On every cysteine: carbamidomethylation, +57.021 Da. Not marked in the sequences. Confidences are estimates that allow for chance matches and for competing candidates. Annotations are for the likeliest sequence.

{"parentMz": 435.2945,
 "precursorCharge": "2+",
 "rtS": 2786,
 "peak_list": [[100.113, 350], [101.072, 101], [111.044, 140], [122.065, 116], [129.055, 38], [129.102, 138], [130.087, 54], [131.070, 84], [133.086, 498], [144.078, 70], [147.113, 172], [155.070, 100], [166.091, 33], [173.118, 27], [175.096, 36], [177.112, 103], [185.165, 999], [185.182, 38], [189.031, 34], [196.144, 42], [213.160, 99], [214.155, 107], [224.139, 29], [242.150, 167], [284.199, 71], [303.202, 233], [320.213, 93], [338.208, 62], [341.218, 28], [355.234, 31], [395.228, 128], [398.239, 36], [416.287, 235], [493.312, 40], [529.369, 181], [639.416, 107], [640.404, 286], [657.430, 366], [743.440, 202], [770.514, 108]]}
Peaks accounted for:
y1 +K: 147.113
y3 +GV: 303.202
y4 +L: 416.287
y5 +I: 529.369
y6 +Q: 657.430
y7 +I: 770.514
b2 +VI: 213.160
b3 +Q: 341.218
y1-18: 129.102
y1-17: 130.087
y6-17: 640.404
a2: 185.165
int. IQ-28: 214.155
int. IQ: 242.150
int. ILG: 284.199
int. IQI: 355.234
imm. Q: 101.072
Rank 1: VIQILGVK - 99%
Modified residues: none
Theoretical neutral mass: 868.5746 Da
Intensity explained: 58%
Backbone bonds with an ion: 6 of 7

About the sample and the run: For digestion, trypsin was used. Data acquired on Q Exactive HF.